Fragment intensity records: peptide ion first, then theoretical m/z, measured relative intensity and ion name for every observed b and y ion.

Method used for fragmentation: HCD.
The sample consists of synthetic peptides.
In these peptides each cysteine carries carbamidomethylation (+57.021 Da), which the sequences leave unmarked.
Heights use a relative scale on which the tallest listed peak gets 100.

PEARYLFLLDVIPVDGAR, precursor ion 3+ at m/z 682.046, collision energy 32
175.1190	3	y1
227.1026	5	b2
298.1397	3	b3
303.1775	17	y3
307.6665	14	y6++
418.2045	7	y4
439.2320	12	b7++
495.7740	11	b8++
517.2729	4	y5
552.3160	3	b9++
609.8295	55	b10++
614.3256	100	y6
727.4097	14	y7
730.3882	8	b6
826.4781	5	y8
877.4567	16	b7
941.5051	13	y9
990.5407	17	b8
1054.5891	3	y10
1103.6248	5	b9
1218.6517	20	b10
1317.7201	9	b11
1430.8042	3	b12

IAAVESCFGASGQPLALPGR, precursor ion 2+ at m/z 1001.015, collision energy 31
175.1190	11	y1
185.1284	19	b2
232.1404	3	y2
256.1656	24	b3
329.1932	100	y3
355.2340	5	b4
442.2773	30	y4
513.3143	15	y5
571.3086	3	b6
723.4512	54	y7
731.3392	4	b7
908.5312	20	y9
995.5632	26	y10
1006.4662	3	b10
1066.6003	14	y11
1123.6218	42	y12
1270.6902	25	y13
1278.5784	5	b13
1430.7209	13	y14
1517.7529	24	y15
1646.7955	18	y16

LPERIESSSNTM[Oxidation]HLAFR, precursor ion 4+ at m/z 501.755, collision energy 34
175.1190	31	y1
211.1441	5	b2
322.1874	45	y2
369.7109	2	b6++
393.2245	57	y3
395.7051	9	y6++
446.2289	11	y7++
496.2878	5	b4
503.2504	8	y8++
506.3085	62	y4
546.7664	8	y9++
555.6106	9	y14+++
557.2804	2	b10++
590.2824	7	y10++
598.6248	27	y15+++
630.9758	100	y16+++
633.7984	5	y11++
643.3674	70	y5
749.8514	4	b13++
790.4028	11	y6
891.4506	3	y7

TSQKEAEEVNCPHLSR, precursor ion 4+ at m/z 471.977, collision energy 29
175.1190	8	y1
189.0870	32	b2
256.6506	8	y4++
262.1510	20	y2
287.6452	4	b5++
295.1450	1	y7+++
305.1770	23	y5++
323.1638	5	b6++
328.1678	2	y8+++
375.2350	19	y3
385.1923	24	y6++
387.6851	4	b7++
442.2138	62	y7++
445.2405	3	b4
452.2064	12	b8++
491.7480	46	y8++
512.2939	12	y4
523.5877	42	y13+++
556.2693	56	y9++
566.2739	22	y14+++
574.2831	8	b5
595.2845	94	y15+++
609.3467	100	y5
620.7906	22	y10++
645.3203	13	b6
656.3091	22	y11++
720.8304	22	y12++
769.3774	21	y6
774.3629	10	b7
784.8779	19	y13++
883.4203	25	y7
903.4054	7	b8
982.4887	4	y8
1111.5312	2	y9

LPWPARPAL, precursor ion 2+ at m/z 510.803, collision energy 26
132.1019	3	y1
211.1441	20	b2
300.1918	1	y3
312.6950	3	y6++
397.2234	34	b3
405.7347	20	y7++
454.2610	57	y8++
456.2929	1	y4
527.3300	3	y5
624.3828	100	y6
721.4144	2	b6
810.4621	42	y7
907.5148	7	y8